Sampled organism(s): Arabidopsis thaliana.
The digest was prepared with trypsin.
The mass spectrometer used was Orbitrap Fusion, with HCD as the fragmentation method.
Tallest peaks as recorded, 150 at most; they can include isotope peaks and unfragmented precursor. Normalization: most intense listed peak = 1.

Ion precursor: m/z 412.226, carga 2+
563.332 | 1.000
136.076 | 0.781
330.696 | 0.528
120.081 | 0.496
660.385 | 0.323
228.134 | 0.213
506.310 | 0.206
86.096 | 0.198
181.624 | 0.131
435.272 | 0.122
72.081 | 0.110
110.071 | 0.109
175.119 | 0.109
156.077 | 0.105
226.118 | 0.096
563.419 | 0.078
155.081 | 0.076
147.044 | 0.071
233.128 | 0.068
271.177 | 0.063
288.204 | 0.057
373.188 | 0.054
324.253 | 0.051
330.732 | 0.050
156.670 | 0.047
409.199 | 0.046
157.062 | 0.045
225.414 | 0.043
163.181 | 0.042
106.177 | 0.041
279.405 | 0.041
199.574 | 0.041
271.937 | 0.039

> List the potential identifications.
YPGAFIR
Est. probability: 0.99

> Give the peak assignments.
imm(L/I) 86.096
imm(F) 120.081
imm(Y) 136.076
internal PG 155.081
y1 175.119
internal PGA 226.118
a2 233.128
y2-NH3 271.177
y2 288.204
y6^2+ 330.696
internal PGAF 373.188
y3 435.272
y4 506.310
y5 563.332
y6 660.385

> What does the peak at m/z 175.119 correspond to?
m/z 175.119 = y1; the last residue (R), charge 1+.

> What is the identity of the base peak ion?
For m/z 563.332, the assignment is y5: the last 5 residues (GAFIR), charge 1+.